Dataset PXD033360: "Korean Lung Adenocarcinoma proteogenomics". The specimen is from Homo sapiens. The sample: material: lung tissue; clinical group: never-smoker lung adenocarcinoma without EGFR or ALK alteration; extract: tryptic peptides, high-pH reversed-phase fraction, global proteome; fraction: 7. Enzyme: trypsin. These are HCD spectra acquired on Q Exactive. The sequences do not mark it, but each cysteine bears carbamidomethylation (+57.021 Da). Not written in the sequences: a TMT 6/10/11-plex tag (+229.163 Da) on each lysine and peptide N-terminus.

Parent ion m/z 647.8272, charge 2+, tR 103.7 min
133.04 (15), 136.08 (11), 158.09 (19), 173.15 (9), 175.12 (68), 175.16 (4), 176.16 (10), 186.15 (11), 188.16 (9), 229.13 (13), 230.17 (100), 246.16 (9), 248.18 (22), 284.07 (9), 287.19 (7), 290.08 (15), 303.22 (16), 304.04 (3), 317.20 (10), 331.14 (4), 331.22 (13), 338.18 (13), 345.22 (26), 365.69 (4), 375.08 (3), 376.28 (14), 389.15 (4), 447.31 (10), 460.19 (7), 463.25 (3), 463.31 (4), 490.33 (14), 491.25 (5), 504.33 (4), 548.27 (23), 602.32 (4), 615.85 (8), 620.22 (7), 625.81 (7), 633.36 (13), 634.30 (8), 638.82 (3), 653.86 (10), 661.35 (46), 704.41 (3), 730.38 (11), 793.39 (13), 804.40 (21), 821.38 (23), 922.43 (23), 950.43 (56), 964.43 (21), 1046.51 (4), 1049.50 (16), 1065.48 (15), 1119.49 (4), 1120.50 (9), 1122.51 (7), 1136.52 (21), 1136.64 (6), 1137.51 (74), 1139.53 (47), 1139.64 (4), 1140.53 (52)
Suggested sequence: TCGLCEVAR
Probability correct: 0.99
Modifications: only the fixed ones | Elemental formula: C49[13C]4H92N15[15N]O17S2 | Theoretical neutral mass: 1293.6372 Da | Explained intensity: 54% | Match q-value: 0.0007 | Organism: Homo sapiens | Neutral mass: 1293.640 Da | Stretches of unproven order: none
Assigned peaks:
mz,ion
175.12,y1
246.16,y2
345.22,y3
634.30,y5
804.40,y7
964.43,y8
331.22,b1
491.25,b2
548.27,b3
661.35,b4
821.38,b5
950.43,b6
1049.50,b7
158.09,y1-NH3
229.13,y2-NH3
303.22,a1
463.25,a2
633.36,a4
793.39,a5
922.43,a6
638.82,precursor-H2O^2+
331.14,internal-CGL
389.15,internal-CEV
460.19,internal-GLCE
133.04,imm. C(cam)
230.17,tag ion